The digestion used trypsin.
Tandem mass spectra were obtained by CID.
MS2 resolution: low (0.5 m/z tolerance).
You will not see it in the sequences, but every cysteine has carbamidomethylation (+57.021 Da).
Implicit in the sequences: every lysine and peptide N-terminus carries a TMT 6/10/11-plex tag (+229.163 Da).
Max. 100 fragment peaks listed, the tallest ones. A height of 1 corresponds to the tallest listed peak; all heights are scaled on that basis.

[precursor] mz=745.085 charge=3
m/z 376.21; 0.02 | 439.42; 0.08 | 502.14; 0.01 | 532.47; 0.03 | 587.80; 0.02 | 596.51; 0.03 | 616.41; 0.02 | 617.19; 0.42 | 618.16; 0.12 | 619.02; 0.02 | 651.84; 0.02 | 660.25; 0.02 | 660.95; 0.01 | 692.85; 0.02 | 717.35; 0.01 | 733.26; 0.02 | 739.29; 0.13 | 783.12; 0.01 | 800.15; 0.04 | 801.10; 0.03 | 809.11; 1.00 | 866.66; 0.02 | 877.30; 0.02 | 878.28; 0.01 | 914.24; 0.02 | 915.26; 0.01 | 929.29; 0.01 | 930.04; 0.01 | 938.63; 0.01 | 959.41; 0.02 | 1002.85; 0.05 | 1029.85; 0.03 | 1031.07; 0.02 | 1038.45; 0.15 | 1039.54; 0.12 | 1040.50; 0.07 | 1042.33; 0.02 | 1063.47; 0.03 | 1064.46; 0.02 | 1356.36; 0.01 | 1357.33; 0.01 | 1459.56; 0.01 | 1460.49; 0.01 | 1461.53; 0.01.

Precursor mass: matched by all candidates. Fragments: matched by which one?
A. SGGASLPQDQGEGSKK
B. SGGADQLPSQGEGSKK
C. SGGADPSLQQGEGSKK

C - SGGADPSLQQGEGSKK. Looking at matched b and y ions, we get 14 for A, 16 for B and 20 for C.

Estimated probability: 0.99
Annotation: 809.11 -> y11 2+; 617.19 -> b5; 739.29 -> p-H2O 3+; 618.16 -> b5 isotope; 439.42 -> y4 2+; 532.47 -> y6 2+; 1063.47 -> y6; 959.41 -> y15 2+; 733.26 -> y2; 660.25 -> y8 2+; 877.30 -> y4; 914.24 -> b8; 1064.46 -> y6 isotope; 1042.33 -> b9; 878.28 -> y4 isotope; 915.26 -> b8 isotope